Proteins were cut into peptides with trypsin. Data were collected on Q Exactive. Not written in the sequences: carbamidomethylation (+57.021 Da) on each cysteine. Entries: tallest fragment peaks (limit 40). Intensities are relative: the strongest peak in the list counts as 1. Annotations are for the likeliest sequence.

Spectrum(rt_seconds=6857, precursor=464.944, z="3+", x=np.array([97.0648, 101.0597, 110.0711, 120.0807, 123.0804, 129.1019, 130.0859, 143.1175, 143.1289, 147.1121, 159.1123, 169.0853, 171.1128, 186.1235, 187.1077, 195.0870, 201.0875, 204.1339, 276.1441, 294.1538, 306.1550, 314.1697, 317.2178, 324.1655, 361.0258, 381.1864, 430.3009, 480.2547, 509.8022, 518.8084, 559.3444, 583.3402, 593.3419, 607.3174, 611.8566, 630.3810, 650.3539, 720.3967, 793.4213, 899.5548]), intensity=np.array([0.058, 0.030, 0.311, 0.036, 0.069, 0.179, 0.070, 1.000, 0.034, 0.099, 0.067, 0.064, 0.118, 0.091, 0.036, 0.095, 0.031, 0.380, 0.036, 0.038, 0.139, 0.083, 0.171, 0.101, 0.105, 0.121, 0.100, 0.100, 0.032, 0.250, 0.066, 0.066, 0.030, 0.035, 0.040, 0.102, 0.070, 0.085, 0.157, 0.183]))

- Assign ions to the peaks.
  147.1121  y1+ +K
204.1339  y2+ +G
317.2178  y3+ +I
159.1123  y3++
430.3009  y4+ +L
559.3444  y5+ +E
630.3810  y6+ +A
899.5548  y9+ +GVL
518.8084  y10++ +H
611.8566  y12++ +SV
171.1128  b2+ +GI
650.3539  b7+
129.1019  y1-H2O+
130.0859  y1-NH3+
186.1235  y2-H2O+
187.1077  y2-NH3+
509.8022  y10-H2O++
143.1175  a2+
195.0870  internal-HG
201.0875  internal-AE
294.1538  internal-VHG
306.1550  internal-SVH-H2O
314.1697  internal-LAE
324.1655  internal-SVH
381.1864  internal-SVHG
110.0711  Imm-H

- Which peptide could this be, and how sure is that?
  GISVHGVLAELIGK
Chance of being right: 0.99
Other contenders: none

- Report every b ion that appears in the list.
  b2 and b7.